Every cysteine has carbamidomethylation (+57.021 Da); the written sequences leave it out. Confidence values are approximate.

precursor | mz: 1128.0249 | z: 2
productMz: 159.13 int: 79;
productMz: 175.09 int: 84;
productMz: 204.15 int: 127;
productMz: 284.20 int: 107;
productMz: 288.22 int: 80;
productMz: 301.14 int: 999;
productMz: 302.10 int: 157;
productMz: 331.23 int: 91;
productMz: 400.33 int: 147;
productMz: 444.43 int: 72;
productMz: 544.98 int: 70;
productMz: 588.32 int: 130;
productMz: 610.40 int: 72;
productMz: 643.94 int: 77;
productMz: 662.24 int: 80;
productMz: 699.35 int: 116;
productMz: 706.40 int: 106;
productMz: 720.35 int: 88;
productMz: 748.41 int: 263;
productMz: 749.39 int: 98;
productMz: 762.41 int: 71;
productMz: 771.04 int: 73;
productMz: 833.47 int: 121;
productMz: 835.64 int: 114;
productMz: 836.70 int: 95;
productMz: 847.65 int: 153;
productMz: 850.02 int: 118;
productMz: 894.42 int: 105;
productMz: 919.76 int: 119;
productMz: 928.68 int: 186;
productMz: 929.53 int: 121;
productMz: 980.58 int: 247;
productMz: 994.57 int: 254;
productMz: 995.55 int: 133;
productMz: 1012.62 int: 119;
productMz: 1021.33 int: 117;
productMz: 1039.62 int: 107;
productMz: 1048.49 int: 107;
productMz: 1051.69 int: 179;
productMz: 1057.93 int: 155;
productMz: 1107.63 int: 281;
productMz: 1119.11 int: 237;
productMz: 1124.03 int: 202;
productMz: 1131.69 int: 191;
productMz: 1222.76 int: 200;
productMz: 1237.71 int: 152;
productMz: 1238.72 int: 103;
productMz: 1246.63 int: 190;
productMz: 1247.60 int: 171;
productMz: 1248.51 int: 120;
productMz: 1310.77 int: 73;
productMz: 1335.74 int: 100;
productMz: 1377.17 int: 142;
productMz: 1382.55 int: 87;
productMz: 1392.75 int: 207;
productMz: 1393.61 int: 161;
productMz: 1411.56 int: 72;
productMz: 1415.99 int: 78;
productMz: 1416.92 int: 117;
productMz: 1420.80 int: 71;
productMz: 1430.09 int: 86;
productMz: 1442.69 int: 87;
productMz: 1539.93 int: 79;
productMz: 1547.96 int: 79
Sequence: DVSQDGNFGLDIFVCGDQIR (near certain)
PTMs: only the fixed ones; Elemental formula: C96H147N27O34S; Monoisotopic mass: 2254.0324 Da; Precursor mass error: +1.2 ppm; Neutral mass: 2254.035 Da; Residues whose order the peaks leave open: D1-V2, S3-N7, F13-V14, G16-Q18
Annotation:
y9: 1107.63
y6: 748.41
y8: 994.57
precursor-H2O^2+: 1119.11
y12: 1392.75
y10: 1222.76
y12 M+1: 1393.61
y8 M+1: 995.55
y5: 588.32
y18^2+: 1021.33
b7-NH3: 699.35
b3-H2O: 284.20
y11: 1335.74
y6 M+1: 749.39
y1: 175.09
y2: 288.22
y13: 1539.93

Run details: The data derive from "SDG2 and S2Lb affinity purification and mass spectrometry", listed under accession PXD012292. The sample material stems from Arabidopsis thaliana. Affinity purification-mass spectrometry was used to identify proteins interacting with the Arabidopsis histone H3K4 methyltransferase SDG2 and the COMPASS-like subunit S2Lb. Immunoprecipitates from myc-SDG2 and S2Lb-GFP expressing seedlings were compared with wild-type seedling controls across biological replicates. Cleavage enzyme: trypsin. The instrument was Orbitrap Fusion. Fragment masses are of low resolution, good to about 0.5 m/z.